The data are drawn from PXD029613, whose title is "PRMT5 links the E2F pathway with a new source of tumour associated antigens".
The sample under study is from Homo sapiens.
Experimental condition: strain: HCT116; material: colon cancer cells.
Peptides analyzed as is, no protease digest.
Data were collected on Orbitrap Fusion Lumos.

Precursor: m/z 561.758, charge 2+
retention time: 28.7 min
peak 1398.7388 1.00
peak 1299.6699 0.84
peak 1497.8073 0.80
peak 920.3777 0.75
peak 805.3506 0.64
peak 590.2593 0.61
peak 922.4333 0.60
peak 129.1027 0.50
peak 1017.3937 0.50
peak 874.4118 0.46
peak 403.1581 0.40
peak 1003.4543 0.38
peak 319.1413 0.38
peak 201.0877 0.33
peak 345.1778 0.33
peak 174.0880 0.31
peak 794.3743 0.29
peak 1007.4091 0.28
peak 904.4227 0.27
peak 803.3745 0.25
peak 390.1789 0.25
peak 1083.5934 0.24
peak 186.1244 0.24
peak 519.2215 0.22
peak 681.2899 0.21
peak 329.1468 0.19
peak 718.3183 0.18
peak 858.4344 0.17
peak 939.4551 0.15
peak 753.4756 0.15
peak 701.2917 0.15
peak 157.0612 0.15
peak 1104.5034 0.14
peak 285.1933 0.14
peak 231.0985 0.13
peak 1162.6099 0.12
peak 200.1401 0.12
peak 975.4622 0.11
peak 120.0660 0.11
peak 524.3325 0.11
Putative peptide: AEQLRM[Oxidation]EET - 99%
Modified residues: oxidation on M6; Molecular formula: C44H75N13O19S; Monoisotopic mass: 1121.5023 Da; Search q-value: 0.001; Species: Homo sapiens; Order not shown by the fragments: A1-E2, R5-E7
What each peak is:
120.0660: y1
201.0877: b2
231.0985: y2-H2O
329.1468: b3
681.2899: y5
794.3743: y6
858.4344: y7-CH4SO
874.4118: b7
904.4227: y7-H2O
922.4333: y7
939.4551: b8-CH4SO
975.4622: a8
1003.4543: b8
Likely interfering peptide: NSDSQAEAHY (2+), giving y2 319.1413, y3 390.1789, y4 519.2215, y5 590.2593, y6 718.3183, y7 805.3506, y8 920.3777, y9 1007.4091